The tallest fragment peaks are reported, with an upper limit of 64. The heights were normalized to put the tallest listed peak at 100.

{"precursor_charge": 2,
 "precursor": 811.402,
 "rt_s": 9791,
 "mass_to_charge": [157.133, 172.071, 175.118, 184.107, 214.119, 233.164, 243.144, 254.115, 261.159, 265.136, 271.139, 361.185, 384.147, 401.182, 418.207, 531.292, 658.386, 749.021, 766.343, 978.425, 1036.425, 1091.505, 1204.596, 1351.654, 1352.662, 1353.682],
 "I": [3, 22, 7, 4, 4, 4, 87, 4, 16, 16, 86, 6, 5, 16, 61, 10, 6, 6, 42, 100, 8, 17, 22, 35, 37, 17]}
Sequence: [+57.0215]-NVFLLPDGNGEFSR [leaning, 80%]; else another sequence or form [doubtful, 20%]
Peaks accounted for:
172.071  b1
175.118  y1
233.164  int. FL-CO
243.144  a2
254.115  b2-NH3
261.159  int. FL
271.139  b2
384.147  int. PDGN
401.182  b3-NH3
418.207  b3
531.292  b4
766.343  y7
978.425  y9
1091.505  y10
1204.596  y11
1351.654  y12
1352.662  y12 13C

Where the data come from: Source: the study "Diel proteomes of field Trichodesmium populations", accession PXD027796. Hand-picked colonies rinsed in filtered seawater, collected on 0.2 µm filters and flash frozen; SDS protein extraction, tube-gel trypsin digestion; 4 h C18 nanoLC gradient on a Q Exactive HF, MS1 m/z 380-1280, data-dependent acquisition. The sample: organism: Trichodesmium; material: colonies of mixed morphology; setting: open ocean surface, subtropical Atlantic; extract: SDS protein extract, tryptic digest. The proteins underwent trypsin digestion. Tandem mass spectra were obtained on Q Exactive HF.